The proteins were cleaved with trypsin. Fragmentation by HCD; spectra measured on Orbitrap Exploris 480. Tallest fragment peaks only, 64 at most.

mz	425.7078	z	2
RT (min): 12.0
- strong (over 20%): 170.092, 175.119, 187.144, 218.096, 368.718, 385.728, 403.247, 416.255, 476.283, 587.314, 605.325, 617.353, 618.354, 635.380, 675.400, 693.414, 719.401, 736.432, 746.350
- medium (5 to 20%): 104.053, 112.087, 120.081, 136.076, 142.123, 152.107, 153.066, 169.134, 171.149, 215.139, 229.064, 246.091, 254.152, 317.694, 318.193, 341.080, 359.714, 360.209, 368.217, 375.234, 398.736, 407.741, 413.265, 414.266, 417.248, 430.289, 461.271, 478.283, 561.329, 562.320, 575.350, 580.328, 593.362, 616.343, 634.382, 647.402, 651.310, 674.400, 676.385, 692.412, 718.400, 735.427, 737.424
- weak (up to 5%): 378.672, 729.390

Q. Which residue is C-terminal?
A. It is arginine (R).

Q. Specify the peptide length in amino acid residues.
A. Length: 7 residues.

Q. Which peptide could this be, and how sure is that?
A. NMETSIR, probability 99%

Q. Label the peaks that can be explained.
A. {"immonium M": 104.053, "immonium R-NH3": 112.087, "y1": 175.119, "a2": 218.096, "b2-NH3": 229.064, "b2": 246.091, "y3": 375.234, "y4": 476.283, "y5-H2O": 587.314, "y5": 605.325}
Further peaks fit a co-eluting peptide: LTGFVRR, charge 2, m/z 424.76; its peaks: b2 215.139, y3 430.289, y5 634.382, b6 674.400, y6 735.427